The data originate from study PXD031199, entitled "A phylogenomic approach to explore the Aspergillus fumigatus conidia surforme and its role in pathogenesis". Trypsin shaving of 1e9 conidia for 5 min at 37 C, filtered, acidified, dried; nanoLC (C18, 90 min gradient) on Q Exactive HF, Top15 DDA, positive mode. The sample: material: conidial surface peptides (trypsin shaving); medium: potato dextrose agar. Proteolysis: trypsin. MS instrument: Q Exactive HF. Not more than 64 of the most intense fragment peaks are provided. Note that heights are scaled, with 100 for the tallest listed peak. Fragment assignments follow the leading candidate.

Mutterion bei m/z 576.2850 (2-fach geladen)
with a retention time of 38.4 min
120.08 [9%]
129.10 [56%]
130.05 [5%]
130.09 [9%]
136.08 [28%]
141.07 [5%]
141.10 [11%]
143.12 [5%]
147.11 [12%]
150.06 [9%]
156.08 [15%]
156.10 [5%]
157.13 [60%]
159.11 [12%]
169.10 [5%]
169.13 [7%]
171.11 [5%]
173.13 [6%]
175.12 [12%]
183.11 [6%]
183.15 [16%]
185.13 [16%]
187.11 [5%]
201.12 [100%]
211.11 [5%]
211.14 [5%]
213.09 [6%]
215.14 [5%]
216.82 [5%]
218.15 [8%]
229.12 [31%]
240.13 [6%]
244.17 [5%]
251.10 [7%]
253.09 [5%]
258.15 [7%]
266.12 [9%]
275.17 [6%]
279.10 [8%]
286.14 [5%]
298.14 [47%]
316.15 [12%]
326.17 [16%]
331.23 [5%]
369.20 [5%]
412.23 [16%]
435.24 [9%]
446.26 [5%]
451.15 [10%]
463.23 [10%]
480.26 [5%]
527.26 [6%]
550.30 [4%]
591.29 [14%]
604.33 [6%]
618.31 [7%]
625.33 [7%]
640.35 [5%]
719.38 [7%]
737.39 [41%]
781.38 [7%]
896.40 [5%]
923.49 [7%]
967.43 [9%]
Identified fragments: 147.11 [y1], 218.15 [y2], 331.23 [y3], 446.26 [y4], 618.31 [y6], 781.38 [y7], 896.40 [y8], 967.43 [y9], 185.13 [b2], 591.29 [b6], 129.10 [y1-H2O], 130.09 [y1-NH3], 201.12 [y2-NH3], 157.13 [a2], 451.15 [DYGD internal], 136.08 [Imm-Y]
Likeliest peptide: AIADYGDDLAK, firm, 99%
PTMs: none; Chemical formula: C50H78N12O19; Calculated mass: 1150.5506 Da; Explained intensity: 44%; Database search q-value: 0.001; Observed mass: 1150.555 Da; Peptide ends: one end was not made by the enzyme; Order not fixed by the main ion series: A1-I2